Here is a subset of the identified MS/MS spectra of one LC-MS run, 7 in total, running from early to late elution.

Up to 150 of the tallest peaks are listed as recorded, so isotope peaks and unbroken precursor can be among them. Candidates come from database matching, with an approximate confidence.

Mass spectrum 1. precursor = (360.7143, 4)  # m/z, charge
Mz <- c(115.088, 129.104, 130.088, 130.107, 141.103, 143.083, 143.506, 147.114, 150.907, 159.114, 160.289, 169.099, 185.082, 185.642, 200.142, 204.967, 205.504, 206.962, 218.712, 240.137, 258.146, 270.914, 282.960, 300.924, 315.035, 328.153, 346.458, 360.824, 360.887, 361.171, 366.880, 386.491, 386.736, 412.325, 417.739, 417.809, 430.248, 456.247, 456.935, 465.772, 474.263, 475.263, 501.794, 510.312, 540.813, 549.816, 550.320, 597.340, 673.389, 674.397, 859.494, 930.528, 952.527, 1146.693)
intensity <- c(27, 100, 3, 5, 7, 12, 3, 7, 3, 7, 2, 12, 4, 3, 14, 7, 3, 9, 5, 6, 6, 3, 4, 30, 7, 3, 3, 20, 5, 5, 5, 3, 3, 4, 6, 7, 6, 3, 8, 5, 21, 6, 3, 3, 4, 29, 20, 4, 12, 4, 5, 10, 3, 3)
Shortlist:
1. AAAKPAASVAKPTEK: near certain
Identified fragments: 115.088 is a2, 129.104 is y1-H2O, 130.088 is y1-NH3, 130.107 is y1-H2O 13C, 143.083 is b2, 147.114 is y1, 240.137 is internal PAA, 258.146 is y2-H2O, 328.153 is internal PTE, 366.880 is y11+++, 386.736 is y7++, 430.248 is y8++, 456.247 is y4-H2O, 456.935 is y14+++, 465.772 is y9++, 474.263 is y4, 475.263 is y4 13C, 510.312 is b6, 540.813 is y11-H2O++, 549.816 is y11++, 550.320 is y11++ 13C, 673.389 is y6, 674.397 is y6 13C, 859.494 is y8, 930.528 is y9, 1146.693 is b13-H2O

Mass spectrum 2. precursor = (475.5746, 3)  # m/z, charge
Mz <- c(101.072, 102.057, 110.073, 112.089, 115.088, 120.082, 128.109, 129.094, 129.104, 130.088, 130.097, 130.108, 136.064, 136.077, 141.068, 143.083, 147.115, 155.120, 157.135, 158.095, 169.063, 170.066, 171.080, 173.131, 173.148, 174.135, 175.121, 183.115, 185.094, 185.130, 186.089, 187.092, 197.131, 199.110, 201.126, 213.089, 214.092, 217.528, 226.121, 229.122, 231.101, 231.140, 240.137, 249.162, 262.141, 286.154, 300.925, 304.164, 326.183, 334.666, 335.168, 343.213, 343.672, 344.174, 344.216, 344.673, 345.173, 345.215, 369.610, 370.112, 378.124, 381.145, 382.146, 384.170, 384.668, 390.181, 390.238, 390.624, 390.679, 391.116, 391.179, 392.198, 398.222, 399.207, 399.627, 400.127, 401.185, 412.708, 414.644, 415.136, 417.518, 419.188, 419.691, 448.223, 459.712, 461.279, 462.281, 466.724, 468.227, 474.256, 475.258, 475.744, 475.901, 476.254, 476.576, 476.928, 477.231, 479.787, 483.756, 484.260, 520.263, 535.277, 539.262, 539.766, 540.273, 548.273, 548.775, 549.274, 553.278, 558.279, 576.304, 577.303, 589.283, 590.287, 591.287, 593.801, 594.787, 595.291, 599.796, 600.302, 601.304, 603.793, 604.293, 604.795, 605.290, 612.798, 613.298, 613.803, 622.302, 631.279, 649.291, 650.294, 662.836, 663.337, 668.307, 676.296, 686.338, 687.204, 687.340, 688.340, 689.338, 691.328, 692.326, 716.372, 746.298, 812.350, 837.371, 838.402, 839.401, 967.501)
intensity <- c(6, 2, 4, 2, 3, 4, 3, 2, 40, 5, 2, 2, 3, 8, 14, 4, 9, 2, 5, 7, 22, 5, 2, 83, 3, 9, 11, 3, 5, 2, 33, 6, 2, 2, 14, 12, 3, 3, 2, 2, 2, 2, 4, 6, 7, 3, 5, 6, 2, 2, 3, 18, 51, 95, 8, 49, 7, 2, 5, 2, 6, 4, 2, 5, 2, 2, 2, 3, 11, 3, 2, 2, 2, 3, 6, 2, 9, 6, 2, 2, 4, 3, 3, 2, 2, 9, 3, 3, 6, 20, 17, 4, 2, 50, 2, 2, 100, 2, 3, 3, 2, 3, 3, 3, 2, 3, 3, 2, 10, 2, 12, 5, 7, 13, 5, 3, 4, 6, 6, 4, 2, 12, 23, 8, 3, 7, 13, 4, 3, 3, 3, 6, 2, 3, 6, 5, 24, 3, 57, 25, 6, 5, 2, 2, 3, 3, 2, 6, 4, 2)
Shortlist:
1. TVEEKFDN(+0.98)AKDK: near certain
Identified fragments: 102.057 is immonium E, 120.082 is immonium F, 129.104 is y1-H2O, 130.088 is y1-NH3, 130.108 is y1-H2O 13C, 147.115 is y1, 173.131 is a2, 174.135 is a2 13C, 183.115 is b2-H2O, 201.126 is b2, 231.140 is y4++, 262.141 is y2, 390.238 is y3, 461.279 is y4, 462.281 is y4 13C, 483.756 is y8++, 484.260 is y8++ 13C, 539.262 is y9-H2O++, 539.766 is y9-H2O++ 13C, 548.273 is y9++, 548.775 is y9++ 13C, 549.274 is y9++ 13C2, 576.304 is y5, 577.303 is y5 13C, 603.793 is y10-H2O++, 604.293 is y10-NH3++, 604.795 is y10-NH3++ 13C, 612.798 is y10++, 631.279 is b11-NH3++, 691.328 is y6, 692.326 is y6 13C, 716.372 is b6-H2O, 838.402 is y7, 839.401 is y7 13C

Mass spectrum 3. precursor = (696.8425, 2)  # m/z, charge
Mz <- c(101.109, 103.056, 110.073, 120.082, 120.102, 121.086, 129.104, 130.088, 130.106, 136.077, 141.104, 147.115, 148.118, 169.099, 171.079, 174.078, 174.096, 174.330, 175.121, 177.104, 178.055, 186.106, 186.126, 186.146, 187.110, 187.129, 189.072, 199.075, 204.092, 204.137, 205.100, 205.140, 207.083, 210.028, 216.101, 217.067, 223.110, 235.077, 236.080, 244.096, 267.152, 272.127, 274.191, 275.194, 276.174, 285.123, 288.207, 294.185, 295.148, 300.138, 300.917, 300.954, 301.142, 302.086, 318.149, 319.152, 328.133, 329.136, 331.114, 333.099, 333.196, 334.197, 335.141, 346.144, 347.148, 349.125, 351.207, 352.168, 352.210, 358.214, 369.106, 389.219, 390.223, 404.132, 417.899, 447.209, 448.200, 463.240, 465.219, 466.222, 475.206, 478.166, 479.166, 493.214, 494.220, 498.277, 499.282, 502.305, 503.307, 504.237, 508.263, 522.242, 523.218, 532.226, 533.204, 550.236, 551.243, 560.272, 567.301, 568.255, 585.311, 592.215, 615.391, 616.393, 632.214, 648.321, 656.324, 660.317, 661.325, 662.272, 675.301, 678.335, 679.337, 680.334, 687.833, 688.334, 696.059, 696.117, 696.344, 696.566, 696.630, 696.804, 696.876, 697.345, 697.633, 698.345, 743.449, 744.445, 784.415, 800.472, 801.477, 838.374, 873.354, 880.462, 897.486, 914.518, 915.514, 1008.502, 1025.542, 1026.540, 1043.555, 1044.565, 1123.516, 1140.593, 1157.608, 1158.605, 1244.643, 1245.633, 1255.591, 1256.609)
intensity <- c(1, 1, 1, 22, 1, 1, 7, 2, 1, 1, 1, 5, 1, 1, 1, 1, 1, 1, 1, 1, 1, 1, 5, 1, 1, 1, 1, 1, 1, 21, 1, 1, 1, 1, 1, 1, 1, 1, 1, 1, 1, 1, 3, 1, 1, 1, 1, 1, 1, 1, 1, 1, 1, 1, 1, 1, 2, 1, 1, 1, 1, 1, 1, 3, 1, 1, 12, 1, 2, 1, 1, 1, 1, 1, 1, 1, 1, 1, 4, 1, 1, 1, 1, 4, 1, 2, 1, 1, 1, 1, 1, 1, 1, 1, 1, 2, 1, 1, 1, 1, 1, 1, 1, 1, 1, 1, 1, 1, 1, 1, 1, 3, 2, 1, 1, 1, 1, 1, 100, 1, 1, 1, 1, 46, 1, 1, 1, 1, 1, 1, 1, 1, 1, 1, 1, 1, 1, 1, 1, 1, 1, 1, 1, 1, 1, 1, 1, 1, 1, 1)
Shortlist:
1. M(+15.99)SNENGQIIDVR isolated at M+1: very likely
Identified fragments: 171.079 is b2-CH4SO, 175.121 is y1, 207.083 is a2, 217.067 is b2-H2O, 235.077 is b2, 236.080 is b2 13C, 274.191 is y2, 275.194 is y2 13C, 285.123 is b3-CH4SO, 331.114 is b3-H2O, 349.125 is b3, 389.219 is y3, 390.223 is y3 13C, 478.166 is b4, 479.166 is b4 13C, 502.305 is y4, 503.307 is y4 13C, 592.215 is b5, 615.391 is y5, 616.393 is y5 13C, 687.833 is precursor-NH3++, 688.334 is precursor-NH3++ 13C, 696.344 is precursor++, 743.449 is y6, 800.472 is y7, 801.477 is y7 13C, 873.354 is b8-NH3, 897.486 is y8-NH3, 914.518 is y8, 915.514 is y8 13C, 1025.542 is y9-H2O, 1026.540 is y9-NH3, 1043.555 is y9, 1044.565 is y9 13C, 1157.608 is y10, 1158.605 is y10 13C, 1244.643 is y11

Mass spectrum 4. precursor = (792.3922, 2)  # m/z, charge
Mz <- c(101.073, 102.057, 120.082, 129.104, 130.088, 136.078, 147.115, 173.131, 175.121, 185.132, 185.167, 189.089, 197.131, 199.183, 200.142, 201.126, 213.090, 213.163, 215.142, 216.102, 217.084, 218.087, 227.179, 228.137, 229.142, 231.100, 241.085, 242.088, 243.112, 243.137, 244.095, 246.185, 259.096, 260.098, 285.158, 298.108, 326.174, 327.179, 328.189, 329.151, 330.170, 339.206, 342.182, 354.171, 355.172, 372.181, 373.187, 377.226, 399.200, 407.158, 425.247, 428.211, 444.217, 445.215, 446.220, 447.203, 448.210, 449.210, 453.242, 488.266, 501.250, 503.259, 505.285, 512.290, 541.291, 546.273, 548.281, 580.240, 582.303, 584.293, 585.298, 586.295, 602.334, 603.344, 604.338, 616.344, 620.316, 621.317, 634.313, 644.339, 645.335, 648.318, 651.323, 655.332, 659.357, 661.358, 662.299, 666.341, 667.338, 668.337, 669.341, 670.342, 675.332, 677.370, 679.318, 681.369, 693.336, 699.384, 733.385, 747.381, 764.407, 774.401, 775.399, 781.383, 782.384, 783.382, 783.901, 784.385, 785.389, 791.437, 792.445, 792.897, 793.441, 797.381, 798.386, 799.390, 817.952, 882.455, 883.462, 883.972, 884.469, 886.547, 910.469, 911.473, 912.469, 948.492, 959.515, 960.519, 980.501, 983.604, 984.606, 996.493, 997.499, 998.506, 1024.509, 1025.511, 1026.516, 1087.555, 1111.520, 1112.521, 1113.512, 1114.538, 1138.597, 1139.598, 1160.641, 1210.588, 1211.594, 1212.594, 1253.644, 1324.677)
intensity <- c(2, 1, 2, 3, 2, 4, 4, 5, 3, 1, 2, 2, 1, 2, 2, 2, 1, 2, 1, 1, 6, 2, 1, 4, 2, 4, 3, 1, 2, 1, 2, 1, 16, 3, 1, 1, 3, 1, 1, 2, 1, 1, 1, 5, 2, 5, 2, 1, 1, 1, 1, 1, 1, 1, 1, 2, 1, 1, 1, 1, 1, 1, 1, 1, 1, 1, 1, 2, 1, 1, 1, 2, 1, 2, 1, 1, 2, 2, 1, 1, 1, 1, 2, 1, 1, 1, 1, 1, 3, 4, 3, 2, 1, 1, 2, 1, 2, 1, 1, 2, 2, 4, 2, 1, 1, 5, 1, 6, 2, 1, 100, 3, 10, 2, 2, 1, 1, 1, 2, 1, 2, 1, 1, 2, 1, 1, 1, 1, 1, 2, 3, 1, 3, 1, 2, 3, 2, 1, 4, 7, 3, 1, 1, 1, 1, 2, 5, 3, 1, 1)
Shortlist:
1. EEIVDNVYDQMVK isolated at M+2: near certain
Identified fragments: 101.073 is immonium Q, 102.057 is a1, 129.104 is y1-H2O, 130.088 is y1-NH3, 136.078 is immonium Y, 147.115 is y1, 231.100 is a2, 241.085 is b2-H2O, 242.088 is b2-H2O 13C, 246.185 is y2, 259.096 is b2, 260.098 is b2 13C, 328.189 is internal IVD, 329.151 is internal VDN, 354.171 is b3-H2O, 355.172 is b3-H2O 13C, 372.181 is b3, 373.187 is b3 13C, 377.226 is y3, 407.158 is internal YDQ, 453.242 is b4-H2O, 505.285 is y4, 620.316 is y5, 621.317 is y5 13C, 781.383 is b7-H2O, 782.384 is b7-H2O 13C, 783.382 is y6, 784.385 is y6 13C, 785.389 is y6 13C2, 882.455 is y7, 883.462 is y7 13C, 884.469 is y7 13C2, 996.493 is y8, 997.499 is y8 13C, 998.506 is y8 13C2, 1111.520 is y9, 1112.521 is y9 13C, 1210.588 is y10, 1211.594 is y10 13C, 1212.594 is y10 13C2

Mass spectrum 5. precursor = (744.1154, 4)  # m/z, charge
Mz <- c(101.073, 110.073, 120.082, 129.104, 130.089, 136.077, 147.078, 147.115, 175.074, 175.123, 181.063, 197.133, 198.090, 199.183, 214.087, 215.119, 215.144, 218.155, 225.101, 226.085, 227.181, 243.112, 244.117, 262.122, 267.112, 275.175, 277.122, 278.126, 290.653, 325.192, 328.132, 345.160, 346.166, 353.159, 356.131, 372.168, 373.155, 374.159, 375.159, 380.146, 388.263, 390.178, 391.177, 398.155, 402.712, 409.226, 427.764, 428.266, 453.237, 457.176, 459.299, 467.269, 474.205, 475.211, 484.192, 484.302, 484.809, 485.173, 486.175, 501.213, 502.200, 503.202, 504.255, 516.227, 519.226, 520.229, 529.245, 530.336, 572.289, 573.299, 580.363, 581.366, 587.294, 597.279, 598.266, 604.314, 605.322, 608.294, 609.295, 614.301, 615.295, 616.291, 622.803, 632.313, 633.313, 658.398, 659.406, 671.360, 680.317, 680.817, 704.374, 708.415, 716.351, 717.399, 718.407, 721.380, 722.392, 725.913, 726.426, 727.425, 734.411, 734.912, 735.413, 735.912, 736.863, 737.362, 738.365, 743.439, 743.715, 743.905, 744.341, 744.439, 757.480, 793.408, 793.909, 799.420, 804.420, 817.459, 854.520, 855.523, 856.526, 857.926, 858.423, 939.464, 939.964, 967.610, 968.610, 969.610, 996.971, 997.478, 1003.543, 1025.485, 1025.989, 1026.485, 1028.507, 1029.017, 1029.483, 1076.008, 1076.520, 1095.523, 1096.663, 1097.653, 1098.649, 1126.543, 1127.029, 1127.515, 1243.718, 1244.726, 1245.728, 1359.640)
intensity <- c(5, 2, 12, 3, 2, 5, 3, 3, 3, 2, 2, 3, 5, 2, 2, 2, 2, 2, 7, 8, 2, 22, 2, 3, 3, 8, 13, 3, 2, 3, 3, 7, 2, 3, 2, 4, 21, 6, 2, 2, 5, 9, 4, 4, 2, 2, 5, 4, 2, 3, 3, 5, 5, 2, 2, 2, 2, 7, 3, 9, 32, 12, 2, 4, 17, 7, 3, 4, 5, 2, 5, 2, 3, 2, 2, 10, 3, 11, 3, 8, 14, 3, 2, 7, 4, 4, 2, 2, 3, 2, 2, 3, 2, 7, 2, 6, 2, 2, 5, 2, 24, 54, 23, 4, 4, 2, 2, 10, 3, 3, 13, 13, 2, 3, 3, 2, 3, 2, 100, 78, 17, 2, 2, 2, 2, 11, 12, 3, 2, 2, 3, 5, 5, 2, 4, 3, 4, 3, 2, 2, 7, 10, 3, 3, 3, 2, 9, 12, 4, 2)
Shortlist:
1. HEMPIITTGDYELLDSKDDQVYAYR isolated at M+1: very likely
Identified fragments: 101.073 is immonium Q, 110.073 is immonium H, 136.077 is immonium Y, 175.123 is y1, 267.112 is b2, 380.146 is b3-H2O, 398.155 is b3, 402.712 is b7-H2O++, 409.226 is y3, 453.237 is b8-H2O++, 572.289 is y4, 608.294 is b5, 609.295 is b5 13C, 622.803 is y10++, 671.360 is y5, 680.317 is y11++, 680.817 is y11++ 13C, 721.380 is b6, 736.863 is y12++, 737.362 is y12++ 13C, 793.408 is y13++, 793.909 is y13++ 13C, 799.420 is y6, 804.420 is b7-H2O, 857.926 is y14++, 858.423 is y14++ 13C, 939.464 is y15++, 939.964 is y15++ 13C, 996.971 is y16++, 997.478 is y16++ 13C, 1025.485 is y17++, 1025.989 is y17++ 13C, 1026.485 is y17++ 13C2, 1029.483 is y8, 1076.008 is y18++, 1095.523 is b10, 1126.543 is y19++, 1359.640 is y11

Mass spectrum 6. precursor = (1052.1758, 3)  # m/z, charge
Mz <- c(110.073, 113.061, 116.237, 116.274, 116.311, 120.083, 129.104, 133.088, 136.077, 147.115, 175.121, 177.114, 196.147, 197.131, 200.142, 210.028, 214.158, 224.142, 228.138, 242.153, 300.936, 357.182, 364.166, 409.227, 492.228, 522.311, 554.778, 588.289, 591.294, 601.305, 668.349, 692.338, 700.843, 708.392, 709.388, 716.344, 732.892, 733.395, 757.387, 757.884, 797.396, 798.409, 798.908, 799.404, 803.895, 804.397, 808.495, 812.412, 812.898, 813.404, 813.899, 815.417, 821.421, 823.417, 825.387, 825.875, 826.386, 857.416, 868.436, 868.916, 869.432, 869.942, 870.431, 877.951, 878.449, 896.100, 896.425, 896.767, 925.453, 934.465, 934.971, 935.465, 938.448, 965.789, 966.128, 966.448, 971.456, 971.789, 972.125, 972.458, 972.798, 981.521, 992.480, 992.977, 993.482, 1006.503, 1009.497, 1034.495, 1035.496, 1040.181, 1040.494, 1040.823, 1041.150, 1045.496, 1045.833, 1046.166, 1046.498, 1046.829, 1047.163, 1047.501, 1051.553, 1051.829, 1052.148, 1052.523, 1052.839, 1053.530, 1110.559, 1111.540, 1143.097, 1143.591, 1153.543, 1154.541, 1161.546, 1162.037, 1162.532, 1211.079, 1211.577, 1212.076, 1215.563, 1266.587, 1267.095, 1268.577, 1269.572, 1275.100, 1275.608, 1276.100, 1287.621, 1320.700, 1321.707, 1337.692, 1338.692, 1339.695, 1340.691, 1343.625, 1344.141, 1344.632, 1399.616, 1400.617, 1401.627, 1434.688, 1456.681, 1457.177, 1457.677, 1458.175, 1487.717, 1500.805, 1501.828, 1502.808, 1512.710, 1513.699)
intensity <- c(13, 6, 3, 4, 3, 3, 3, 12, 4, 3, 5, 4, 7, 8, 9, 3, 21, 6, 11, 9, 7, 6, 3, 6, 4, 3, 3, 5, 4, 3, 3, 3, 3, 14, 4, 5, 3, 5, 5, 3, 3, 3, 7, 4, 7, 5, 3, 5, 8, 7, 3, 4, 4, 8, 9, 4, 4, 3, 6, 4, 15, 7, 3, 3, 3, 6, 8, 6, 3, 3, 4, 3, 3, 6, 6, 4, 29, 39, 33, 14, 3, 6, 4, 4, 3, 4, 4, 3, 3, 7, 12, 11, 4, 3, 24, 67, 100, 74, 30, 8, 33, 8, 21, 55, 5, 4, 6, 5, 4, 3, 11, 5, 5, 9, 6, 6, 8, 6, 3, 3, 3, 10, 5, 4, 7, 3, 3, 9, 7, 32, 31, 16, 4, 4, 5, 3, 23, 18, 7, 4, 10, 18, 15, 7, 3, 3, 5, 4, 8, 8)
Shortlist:
1. QLPEHQVTNQELSHIMDTNDDWIFSR isolated at M+1: near certain
Identified fragments: 110.073 is immonium H, 120.083 is immonium F, 175.121 is y1, 200.142 is internal QV-CO, 214.158 is a2, 224.142 is b2-H2O, 228.138 is internal QV, 242.153 is b2, 364.166 is internal PEH, 409.227 is y3, 492.228 is internal PEHQ, 522.311 is y4, 588.289 is b10++, 591.294 is internal PEHQV, 700.843 is b12-NH3++, 708.392 is y5, 716.344 is b6-NH3, 812.412 is b14-H2O++, 812.898 is b14-NH3++, 813.404 is b14-NH3++ 13C, 813.899 is b14-NH3++ 13C2, 815.417 is b7-NH3, 821.421 is b14++, 823.417 is y6, 825.387 is y13++, 868.916 is y14++, 869.432 is b15-NH3++, 877.951 is b15++, 878.449 is b15++ 13C, 925.453 is y15++, 934.465 is b16-H2O++, 934.971 is b16-NH3++, 935.465 is b16-NH3++ 13C, 938.448 is y7, 971.456 is y24+++, 971.789 is y24+++ 13C, 972.125 is y24+++ 13C2, 972.458 is y24+++ 13C3, 992.480 is b17-NH3++, 992.977 is b17-NH3++ 13C, 993.482 is b17-NH3++ 13C2, 1034.495 is y8-H2O, 1035.496 is y8-H2O 13C, 1045.496 is y17-NH3++, 1045.833 is precursor-H2O+++, 1046.166 is precursor-NH3+++, 1046.498 is precursor-NH3+++ 13C, 1046.829 is precursor-NH3+++ 13C2, 1047.163 is precursor-NH3+++ 13C3, 1153.543 is y9, 1154.541 is y9 13C, 1161.546 is y19++, 1211.079 is y20++, 1211.577 is y20++ 13C, 1212.076 is y20++ 13C2, 1266.587 is y21-NH3++, 1267.095 is y21-NH3++ 13C, 1268.577 is y10, 1269.572 is y10 13C, 1275.100 is y21++, 1275.608 is y21++ 13C, 1276.100 is y21++ 13C2, 1287.621 is b11-NH3, 1343.625 is y22++, 1399.616 is y11, 1400.617 is y11 13C, 1401.627 is y11 13C2, 1456.681 is y24++, 1457.177 is y24++ 13C, 1457.677 is y24++ 13C2, 1458.175 is y24++ 13C3, 1487.717 is b13-NH3, 1512.710 is y12

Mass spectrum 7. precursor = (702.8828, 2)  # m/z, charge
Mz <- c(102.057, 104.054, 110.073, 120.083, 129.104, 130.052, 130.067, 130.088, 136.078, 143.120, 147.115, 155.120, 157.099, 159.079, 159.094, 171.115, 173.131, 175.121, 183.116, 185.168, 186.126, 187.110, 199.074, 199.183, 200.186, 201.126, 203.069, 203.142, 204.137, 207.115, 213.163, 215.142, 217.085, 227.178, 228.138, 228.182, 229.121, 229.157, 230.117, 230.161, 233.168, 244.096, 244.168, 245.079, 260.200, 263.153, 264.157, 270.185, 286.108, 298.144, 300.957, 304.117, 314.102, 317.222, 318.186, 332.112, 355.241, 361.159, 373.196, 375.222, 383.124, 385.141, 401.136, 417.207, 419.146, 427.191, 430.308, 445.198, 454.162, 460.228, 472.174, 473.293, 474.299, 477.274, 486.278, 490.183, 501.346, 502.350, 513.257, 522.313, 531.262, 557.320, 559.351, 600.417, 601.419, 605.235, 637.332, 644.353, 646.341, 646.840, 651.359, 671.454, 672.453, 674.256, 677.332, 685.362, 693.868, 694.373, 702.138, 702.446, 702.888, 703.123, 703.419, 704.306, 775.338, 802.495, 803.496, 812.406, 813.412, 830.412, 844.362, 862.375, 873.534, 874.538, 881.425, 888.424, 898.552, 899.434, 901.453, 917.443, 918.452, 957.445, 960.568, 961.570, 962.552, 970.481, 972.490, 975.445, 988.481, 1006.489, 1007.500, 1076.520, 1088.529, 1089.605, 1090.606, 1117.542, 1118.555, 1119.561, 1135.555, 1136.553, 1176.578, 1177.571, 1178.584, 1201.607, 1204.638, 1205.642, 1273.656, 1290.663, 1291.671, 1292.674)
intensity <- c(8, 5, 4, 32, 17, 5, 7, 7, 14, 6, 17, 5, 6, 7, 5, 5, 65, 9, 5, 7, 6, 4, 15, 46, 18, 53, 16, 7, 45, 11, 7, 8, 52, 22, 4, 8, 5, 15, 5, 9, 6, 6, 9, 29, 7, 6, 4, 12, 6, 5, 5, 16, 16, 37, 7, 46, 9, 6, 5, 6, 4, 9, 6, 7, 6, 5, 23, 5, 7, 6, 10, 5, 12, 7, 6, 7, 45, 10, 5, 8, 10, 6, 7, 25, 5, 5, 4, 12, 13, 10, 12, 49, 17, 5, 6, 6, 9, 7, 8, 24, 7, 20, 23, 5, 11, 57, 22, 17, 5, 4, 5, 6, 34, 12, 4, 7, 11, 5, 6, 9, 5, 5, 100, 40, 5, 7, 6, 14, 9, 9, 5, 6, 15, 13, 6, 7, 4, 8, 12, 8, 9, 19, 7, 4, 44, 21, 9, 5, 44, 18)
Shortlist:
1. ISN(+0.98)ESAMAVALLGK: near certain
Identified fragments: 102.057 is immonium E, 104.054 is immonium M, 129.104 is y1-H2O, 130.088 is y1-NH3, 143.120 is internal AV-CO, 147.115 is y1, 159.079 is internal SA, 171.115 is internal AV, 173.131 is a2, 183.116 is b2-H2O, 186.126 is y2-H2O, 187.110 is y2-NH3, 199.074 is internal ES-H2O, 199.183 is internal LL-CO, 201.126 is b2, 203.069 is internal SN(+0.98), 204.137 is y2, 217.085 is internal ES, 227.178 is internal LL, 228.182 is internal LL 13C, 245.079 is internal N(+0.98)E, 298.144 is b3-H2O, 314.102 is internal SN(+0.98)E-H2O, 317.222 is y3, 332.112 is internal SN(+0.98)E, 355.241 is internal AVAL, 361.159 is internal SAMA, 373.196 is internal AMAV, 419.146 is internal SN(+0.98)ES, 427.191 is b4-H2O, 430.308 is y4, 445.198 is b4, 501.346 is y5, 502.350 is y5 13C, 600.417 is y6, 601.419 is y6 13C, 637.332 is y13-H2O++, 646.341 is y13++, 646.840 is y13++ 13C, 671.454 is y7, 672.453 is y7 13C, 802.495 is y8, 803.496 is y8 13C, 873.534 is y9, 874.538 is y9 13C, 957.445 is b10-H2O, 960.568 is y10, 961.570 is y10 13C, 1089.605 is y11, 1090.606 is y11 13C, 1204.638 is y12, 1205.642 is y12 13C, 1273.656 is y13-H2O, 1291.671 is y13, 1292.674 is y13 13C

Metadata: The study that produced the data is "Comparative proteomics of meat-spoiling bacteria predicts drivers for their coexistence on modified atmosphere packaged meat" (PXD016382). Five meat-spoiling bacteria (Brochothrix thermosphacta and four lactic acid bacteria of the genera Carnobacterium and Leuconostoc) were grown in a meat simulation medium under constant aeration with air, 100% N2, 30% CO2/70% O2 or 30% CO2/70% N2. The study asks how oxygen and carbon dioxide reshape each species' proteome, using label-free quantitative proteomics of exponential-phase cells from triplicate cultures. The sample: material: bacterial cells; medium: meat simulation medium; time: exponential growth phase. The peptides result from digestion with trypsin. MS2 spectra: HCD, acquired on Q Exactive HF-X.